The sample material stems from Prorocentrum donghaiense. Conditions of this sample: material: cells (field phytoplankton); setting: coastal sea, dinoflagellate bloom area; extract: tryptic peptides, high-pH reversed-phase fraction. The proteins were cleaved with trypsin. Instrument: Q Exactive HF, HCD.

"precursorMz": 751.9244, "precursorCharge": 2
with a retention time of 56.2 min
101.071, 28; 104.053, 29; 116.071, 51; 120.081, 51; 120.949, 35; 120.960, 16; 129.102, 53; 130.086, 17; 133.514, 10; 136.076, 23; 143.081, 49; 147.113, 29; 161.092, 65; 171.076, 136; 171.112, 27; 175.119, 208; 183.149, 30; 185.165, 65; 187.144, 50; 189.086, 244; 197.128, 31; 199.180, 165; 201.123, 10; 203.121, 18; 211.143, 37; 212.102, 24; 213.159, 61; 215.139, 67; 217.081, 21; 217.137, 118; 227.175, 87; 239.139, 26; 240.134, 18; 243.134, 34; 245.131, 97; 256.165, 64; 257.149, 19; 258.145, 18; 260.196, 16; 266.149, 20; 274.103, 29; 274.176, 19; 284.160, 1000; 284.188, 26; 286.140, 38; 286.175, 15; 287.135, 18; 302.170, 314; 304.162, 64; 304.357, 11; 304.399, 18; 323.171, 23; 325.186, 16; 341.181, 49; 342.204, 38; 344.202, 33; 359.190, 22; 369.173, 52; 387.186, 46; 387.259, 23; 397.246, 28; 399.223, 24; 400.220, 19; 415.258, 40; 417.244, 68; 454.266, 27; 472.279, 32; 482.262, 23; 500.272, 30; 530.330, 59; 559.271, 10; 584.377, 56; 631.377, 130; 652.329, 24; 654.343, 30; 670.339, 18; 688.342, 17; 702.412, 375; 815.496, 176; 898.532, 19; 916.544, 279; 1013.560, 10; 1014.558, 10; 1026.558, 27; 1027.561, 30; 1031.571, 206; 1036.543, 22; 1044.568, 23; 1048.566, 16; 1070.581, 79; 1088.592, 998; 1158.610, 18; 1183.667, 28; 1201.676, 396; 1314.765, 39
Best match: STILGDTIATLLER
Match confidence: 99%
Chemical formula: C65H115N17O23 | Monoisotopic mass: 1501.8352 Da | Precursor mass error: -0.6 ppm | Share of listed intensity explained: 78% | Backbone bonds with an ion: 12 of 13 | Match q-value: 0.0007 | From protein: arginine--tRNA ligase (PCOR1329_LOCUS36502, A0ABN9T8K6) | Protein positions: 147-160 | Order not fixed by the main ion series: S1-T2
Explained peaks: b3-H2O at 284.160; y10 at 1088.592; y11 at 1201.676; y6 at 702.412; b3 at 302.170; y8 at 916.544; b2 at 189.086; y1 at 175.119; y9 at 1031.571; y7 at 815.496; internal-IL-CO at 199.180; b2-H2O at 171.076; y5 at 631.377; internal-IL at 227.175; y10-H2O at 1070.581; y3 at 417.244; internal-TI at 215.139; a2 at 161.092; y2 at 304.162; y4 at 530.330; internal-TI-CO at 187.144; internal-LGDT at 387.186; b4 at 415.258; y12 at 1314.765; internal-LGD at 286.140; internal-LE at 243.134; b5 at 472.279; internal-TI-H2O at 197.128; internal-GDT at 274.103; b4-H2O at 397.246; y11-H2O at 1183.667; internal-LG at 171.112; b5-H2O at 454.266; internal-ILGD at 399.223; a4 at 387.259; internal-DT at 217.081; y8-H2O at 898.532; y3-NH3 at 400.220; a3 at 274.176; y2-NH3 at 287.135; b7-H2O at 670.339; internal-TIA at 286.175; y9-H2O 13C at 1014.558; y9-H2O at 1013.560